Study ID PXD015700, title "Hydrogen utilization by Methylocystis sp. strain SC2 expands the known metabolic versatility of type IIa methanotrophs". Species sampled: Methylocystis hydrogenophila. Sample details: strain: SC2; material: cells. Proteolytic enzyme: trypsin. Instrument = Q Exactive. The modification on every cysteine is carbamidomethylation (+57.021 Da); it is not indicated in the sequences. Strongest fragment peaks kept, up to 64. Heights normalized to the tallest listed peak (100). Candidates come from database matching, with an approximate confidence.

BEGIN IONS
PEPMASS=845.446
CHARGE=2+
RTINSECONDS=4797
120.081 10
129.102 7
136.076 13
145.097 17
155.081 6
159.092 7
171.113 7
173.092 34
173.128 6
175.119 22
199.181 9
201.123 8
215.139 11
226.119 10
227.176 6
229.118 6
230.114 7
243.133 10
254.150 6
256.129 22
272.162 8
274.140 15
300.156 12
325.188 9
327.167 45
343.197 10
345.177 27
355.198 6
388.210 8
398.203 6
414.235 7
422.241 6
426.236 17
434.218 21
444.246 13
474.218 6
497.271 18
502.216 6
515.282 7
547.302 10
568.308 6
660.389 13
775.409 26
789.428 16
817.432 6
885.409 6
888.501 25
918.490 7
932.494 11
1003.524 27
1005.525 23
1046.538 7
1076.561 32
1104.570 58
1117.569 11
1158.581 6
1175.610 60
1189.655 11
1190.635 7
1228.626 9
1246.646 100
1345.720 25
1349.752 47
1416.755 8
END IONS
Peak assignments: [(175.119, "y(1) +R"), (434.218, "y(3) +CV"), (547.302, "y(4) +L"), (660.389, "y(5) +L"), (789.428, "y(6) +E"), (888.501, "y(7) +V"), (1003.524, "y(8) +D"), (1104.570, "y(9) +T"), (1175.610, "y(10) +A"), (1246.646, "y(11) +A"), (1345.720, "y(12) +V"), (1416.755, "y(13) +A"), (173.092, "b(2) +TA"), (274.140, "b(3) +T"), (345.177, "b(4) +A"), (444.246, "b(5) +V"), (515.282, "b(6) +A"), (1158.581, "y(10)-NH3"), (1228.626, "y(11)-H2O"), (155.081, "b(2)-H2O"), (256.129, "b(3)-H2O"), (327.167, "b(4)-H2O"), (426.236, "b(5)-H2O"), (497.271, "b(6)-H2O"), (568.308, "b(7)-H2O"), (145.097, "a(2)"), (171.113, "internal AV"), (199.181, "internal LL-CO"), (201.123, "internal VE-CO"), (215.139, "internal EL-CO"), (227.176, "internal LL"), (229.118, "internal VE"), (243.133, "internal EL"), (254.150, "internal TAV-H2O"), (272.162, "internal TAV"), (343.197, "internal ATAV")]
Suggested sequence: TATAVAATDVELLCVR 99%
Cleavages seen: 13 of 15
Precursor neutral mass: 1688.877 Da